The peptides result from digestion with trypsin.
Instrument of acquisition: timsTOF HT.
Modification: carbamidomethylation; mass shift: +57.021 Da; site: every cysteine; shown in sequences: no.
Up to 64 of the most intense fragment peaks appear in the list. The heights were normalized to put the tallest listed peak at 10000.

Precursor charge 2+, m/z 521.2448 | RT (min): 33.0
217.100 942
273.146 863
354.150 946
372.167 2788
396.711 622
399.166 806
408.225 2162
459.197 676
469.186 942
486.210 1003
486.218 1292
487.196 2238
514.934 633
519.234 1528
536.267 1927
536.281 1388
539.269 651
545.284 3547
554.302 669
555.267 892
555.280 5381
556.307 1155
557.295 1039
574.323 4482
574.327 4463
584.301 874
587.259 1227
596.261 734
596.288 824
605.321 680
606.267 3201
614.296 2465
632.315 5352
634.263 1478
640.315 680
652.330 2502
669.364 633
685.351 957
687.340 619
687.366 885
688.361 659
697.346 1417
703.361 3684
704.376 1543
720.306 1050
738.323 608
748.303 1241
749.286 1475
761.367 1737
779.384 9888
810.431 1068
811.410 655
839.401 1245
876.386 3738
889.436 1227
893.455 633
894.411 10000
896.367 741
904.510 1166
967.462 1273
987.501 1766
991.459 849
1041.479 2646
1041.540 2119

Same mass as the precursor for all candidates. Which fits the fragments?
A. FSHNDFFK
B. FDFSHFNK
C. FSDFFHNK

Select B (FDFSHFNK). b and y ions matched in the spectrum: 4 for A, 7 for B and 3 for C.

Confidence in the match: high, 99%
Peak identities: 408.225 is y3+, 545.284 is y4+, 273.146 is y4++, 632.315 is y5+, 779.384 is y6+, 894.411 is y7+, 634.263 is b5+, 761.367 is y6-H2O+, 606.267 is a5+, 1041.479 is parent+, 372.167 is int FSH, 486.210 is int SHFN, 487.196 is int DFSH, 519.234 is int FSHF